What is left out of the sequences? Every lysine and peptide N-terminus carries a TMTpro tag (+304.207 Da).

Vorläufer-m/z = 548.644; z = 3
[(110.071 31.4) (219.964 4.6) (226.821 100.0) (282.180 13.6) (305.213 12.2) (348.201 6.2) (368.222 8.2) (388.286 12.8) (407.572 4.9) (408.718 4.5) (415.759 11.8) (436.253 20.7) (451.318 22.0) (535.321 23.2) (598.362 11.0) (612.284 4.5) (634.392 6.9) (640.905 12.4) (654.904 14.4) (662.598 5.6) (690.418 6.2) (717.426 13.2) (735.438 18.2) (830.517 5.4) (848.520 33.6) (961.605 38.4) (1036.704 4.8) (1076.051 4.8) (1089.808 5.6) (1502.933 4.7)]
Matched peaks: 110.071 = immonium H, 282.180 = PIA internal, 305.213 = intact tag, 348.201 = IHP internal, 436.253 = b1, 535.321 = b2, 598.362 = b8^2, 634.392 = b3, 654.904 = b9^2, 690.418 = b10^2, 717.426 = b4-H2O, 735.438 = b4, 830.517 = b5-H2O, 848.520 = b5, 961.605 = b6
Best match: MVVTLIHPIAMD
Reliability: near certain
Molecular formula: C68[13C]7H127N15[15N]2O19S2
Neutral mass: 1642.910 Da
Peptide ends: one end was not made by the enzyme
Order taken from the database: H7-P8, M11-D12

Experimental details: Proteins were cut into peptides with trypsin. Acquisition instrument: Orbitrap Fusion Lumos.